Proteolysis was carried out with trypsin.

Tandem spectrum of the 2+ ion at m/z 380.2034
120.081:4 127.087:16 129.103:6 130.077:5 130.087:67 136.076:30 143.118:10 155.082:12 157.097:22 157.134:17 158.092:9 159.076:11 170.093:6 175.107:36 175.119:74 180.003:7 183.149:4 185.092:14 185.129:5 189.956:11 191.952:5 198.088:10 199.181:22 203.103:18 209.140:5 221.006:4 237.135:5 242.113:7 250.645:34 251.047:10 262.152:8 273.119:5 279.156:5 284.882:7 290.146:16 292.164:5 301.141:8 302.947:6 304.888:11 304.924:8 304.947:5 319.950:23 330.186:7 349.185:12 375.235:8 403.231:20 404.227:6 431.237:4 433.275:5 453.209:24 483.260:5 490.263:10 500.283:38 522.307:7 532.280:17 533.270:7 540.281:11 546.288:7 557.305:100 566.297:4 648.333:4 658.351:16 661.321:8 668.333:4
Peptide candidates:
1. TTGPLDR 0.99
Modifications: none
Molecular formula: C31H54N10O12
Precursor error: -0.0 ppm
Backbone bonds with an ion: 6 of 6
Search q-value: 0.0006
Protein: protein-tyrosine-phosphatase (PTSG_11235, F2USU1)
Protein positions: 2676-2682
Observed mass: 758.392 Da
Order not fixed by the main ion series: none
Peak identities:
127.087 → internal-GP-CO
155.082 → internal-GP
158.092 → y1-NH3+
159.076 → internal-TG
175.107 → a2+
175.119 → y1+
185.092 → b2-H2O+
203.103 → b2+
242.113 → b3-H2O+
250.645 → y4++
273.119 → y2-NH3+
279.156 → y5++
290.146 → y2+
403.231 → y3+
483.260 → y4-NH3+
500.283 → y4+
540.281 → y5-NH3+
557.305 → y5+
658.351 → y6+